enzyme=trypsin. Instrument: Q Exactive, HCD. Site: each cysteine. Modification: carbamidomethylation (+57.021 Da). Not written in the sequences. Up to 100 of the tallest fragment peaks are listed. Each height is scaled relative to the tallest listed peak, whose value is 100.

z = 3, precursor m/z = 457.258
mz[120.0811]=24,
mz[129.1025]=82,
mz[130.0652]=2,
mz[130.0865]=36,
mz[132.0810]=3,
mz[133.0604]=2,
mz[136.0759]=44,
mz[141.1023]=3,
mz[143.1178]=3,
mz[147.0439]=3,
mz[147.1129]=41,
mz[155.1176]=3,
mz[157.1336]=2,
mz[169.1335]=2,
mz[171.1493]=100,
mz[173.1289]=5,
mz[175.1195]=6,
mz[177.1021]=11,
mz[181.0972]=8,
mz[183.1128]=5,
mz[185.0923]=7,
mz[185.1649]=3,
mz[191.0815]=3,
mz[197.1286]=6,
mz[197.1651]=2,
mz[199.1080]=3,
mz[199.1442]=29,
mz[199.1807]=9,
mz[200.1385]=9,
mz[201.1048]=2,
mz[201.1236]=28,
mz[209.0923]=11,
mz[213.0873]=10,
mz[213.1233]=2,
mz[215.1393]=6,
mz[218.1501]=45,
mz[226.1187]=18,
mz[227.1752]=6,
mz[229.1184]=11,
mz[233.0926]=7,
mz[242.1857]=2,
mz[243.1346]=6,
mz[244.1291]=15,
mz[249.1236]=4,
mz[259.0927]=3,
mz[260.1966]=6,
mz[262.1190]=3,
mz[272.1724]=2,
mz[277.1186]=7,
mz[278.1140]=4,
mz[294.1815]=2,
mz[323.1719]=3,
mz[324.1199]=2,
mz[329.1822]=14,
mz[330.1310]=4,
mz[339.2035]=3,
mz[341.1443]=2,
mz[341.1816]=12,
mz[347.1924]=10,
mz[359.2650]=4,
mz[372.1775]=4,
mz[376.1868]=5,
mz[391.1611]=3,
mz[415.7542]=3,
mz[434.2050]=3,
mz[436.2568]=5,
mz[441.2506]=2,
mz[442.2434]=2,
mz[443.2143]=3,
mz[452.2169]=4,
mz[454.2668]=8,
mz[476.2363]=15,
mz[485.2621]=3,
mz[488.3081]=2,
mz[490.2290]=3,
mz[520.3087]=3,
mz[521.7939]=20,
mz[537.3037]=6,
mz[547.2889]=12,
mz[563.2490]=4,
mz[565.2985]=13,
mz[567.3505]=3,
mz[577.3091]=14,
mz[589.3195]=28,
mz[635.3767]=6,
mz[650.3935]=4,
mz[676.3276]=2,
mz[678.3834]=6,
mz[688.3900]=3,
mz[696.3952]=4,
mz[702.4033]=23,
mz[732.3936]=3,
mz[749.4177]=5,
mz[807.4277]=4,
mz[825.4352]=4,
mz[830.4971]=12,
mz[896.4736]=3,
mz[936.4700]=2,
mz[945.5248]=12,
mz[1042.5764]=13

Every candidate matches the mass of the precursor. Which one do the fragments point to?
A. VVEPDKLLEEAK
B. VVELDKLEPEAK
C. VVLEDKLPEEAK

Option A: VVEPDKLLEEAK.

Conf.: confident
Fragment annotation:
ion	m/z
y1-H2O	129.1025
y1-NH3	130.0865
y1	147.1129
a2	171.1493
internal PD-CO	185.0923
b2	199.1442
internal LL-CO	199.1807
y2-H2O	200.1385
y2-NH3	201.1236
internal PD	213.0873
internal LE-CO	215.1393
y2	218.1501
internal LL	227.1752
internal VE	229.1184
internal KL	242.1857
internal LE	243.1346
internal DK	244.1291
internal EE	259.0927
y3-H2O	329.1822
internal EEA	330.1310
internal PDK	341.1816
y3	347.1924
internal LEE	372.1775
y7++	415.7542
internal LEEA	443.2143
internal PDKL	454.2668
y4	476.2363
internal LLEE	485.2621
y9++	521.7939
internal PDKLL	567.3505
y10-H2O++	577.3091
y5	589.3195
internal PDKLLE	696.3952
y6	702.4033
y7	830.4971
y8	945.5248
y9	1042.5764